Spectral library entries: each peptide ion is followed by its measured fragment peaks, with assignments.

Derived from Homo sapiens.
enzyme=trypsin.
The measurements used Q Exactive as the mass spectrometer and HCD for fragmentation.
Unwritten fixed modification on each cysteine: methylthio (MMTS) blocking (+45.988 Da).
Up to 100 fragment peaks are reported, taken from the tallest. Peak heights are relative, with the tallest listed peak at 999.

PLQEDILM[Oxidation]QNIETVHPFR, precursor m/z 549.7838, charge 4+
165.069	115	?
169.097	72	?
175.119	177	y1+
180.102	135	?
183.114	60	?
183.149	266	a2+
187.108	474	?
187.144	48	?
197.129	59	?
199.180	72	int IL-CO
200.140	318	int NI-CO
211.145	141	b2+
212.103	58	?
215.103	298	?
215.138	122	int IE-CO
219.149	114	?
225.099	57	?
226.082	45	?
227.176	45	int IL
228.135	115	int NI
234.145	62	?
239.095	147	?
242.150	46	int LQ
243.109	89	int QN
243.134	72	int IE
244.166	112	?
261.126	74	int LM[Oxidation]
276.101	151	int M[Oxidation]Q
278.654	167	y4++
295.104	58	?
311.172	62	?
322.187	56	y2+
328.187	75	y5++
339.204	288	b3+
345.215	81	?
369.122	50	?
373.137	104	int QED
378.712	90	y6++
390.144	77	int M[Oxidation]QN
405.224	54	?
411.225	56	?
419.241	999	y3+
429.235	44	?
434.228	110	y7-H2O++
434.779	58	?
441.198	46	?
441.898	47	?
443.233	160	y7++
451.553	60	?
451.887	65	?
458.219	50	?
463.231	76	y11+++
468.253	159	?
469.194	47	?
485.286	62	?
486.219	72	int LQED
499.775	155	y8++
501.260	43	?
503.228	52	int LM[Oxidation]QN
529.529	44	?
533.781	61	precursor-CH4SO++++
534.034	43	precursor-CH4SO++++ 13C
537.268	119	?
541.828	57	?
556.300	565	y4+
559.347	134	?
565.264	132	b5-H2O+
566.256	66	?
583.273	878	b5+
603.310	47	?
603.804	70	?
611.821	190	y10-H2O++
612.316	332	y10-NH3++
620.826	73	y10++
650.341	55	?
655.367	159	y5+
662.348	66	y11-CH4SO++
668.363	125	a6+
672.430	204	?
676.824	72	?
678.346	100	b6-H2O+
679.340	76	?
694.345	223	y11++
696.357	576	b6+
718.890	46	?
756.416	377	y6+
773.478	378	?
781.440	69	?
809.441	224	b7+
853.487	63	?
867.450	54	y7-H2O+
870.385	110	?
874.488	64	?
885.458	436	y7+
886.440	108	?
886.563	292	?
887.464	52	?
895.443	48	?
998.540	172	y8+
1112.585	119	y9+
Estimated confidence: 0.99

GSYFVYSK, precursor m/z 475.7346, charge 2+
69.046	67	?
70.066	170	?
72.082	306	imm V
74.061	53	?
84.045	65	?
84.081	122	imm K-NH3
86.097	789	?
87.056	17	?
88.040	18	?
91.058	40	?
99.056	108	?
101.071	65	?
102.055	54	?
104.071	22	?
110.072	59	?
112.087	17	?
117.066	169	a2+
120.081	272	imm F
127.051	20	b2-H2O+
129.066	17	?
129.102	175	y1-H2O+
130.087	74	y1-NH3+
136.076	999	imm Y
141.102	20	?
143.118	47	?
145.061	141	b2+
146.060	27	?
147.113	191	y1+
149.045	20	?
157.134	36	?
167.055	53	?
171.113	22	?
175.087	25	?
175.119	73	?
185.092	17	?
185.129	19	?
187.144	23	?
199.108	18	?
199.181	94	?
201.124	34	?
215.140	19	?
216.134	55	y2-H2O+
219.149	48	int FV-CO
221.084	30	?
223.108	90	int SY-CO
225.043	42	?
227.175	38	?
233.165	109	?
234.145	216	y2+
235.093	98	?
239.094	139	?
247.145	57	int FV
251.103	32	int SY
258.144	24	?
261.159	33	?
262.118	30	?
263.088	46	?
263.139	18	int VY
276.163	27	?
283.144	118	int YF-CO
290.114	115	b3-H2O+
295.103	86	?
299.062	68	?
308.124	27	b3+
308.176	61	?
311.138	85	int YF
313.113	21	?
336.195	25	?
348.172	21	?
369.123	70	?
379.197	23	y3-H2O+
388.162	36	?
389.250	17	?
396.681	21	?
397.209	213	y3+
405.687	67	?
410.171	27	?
410.210	31	int YFV
418.694	20	?
419.179	43	?
425.161	41	?
427.700	76	?
458.679	28	?
460.289	24	?
466.727	29	precursor-H2O++
467.686	69	?
496.277	215	y4+
532.433	19	?
561.337	65	?
562.332	17	?
565.346	26	?
582.413	20	?
615.348	51	?
643.345	255	y5+
686.384	51	?
689.394	85	?
723.366	43	?
725.382	17	?
806.406	81	y6+
836.456	31	?
Estimated confidence: 0.99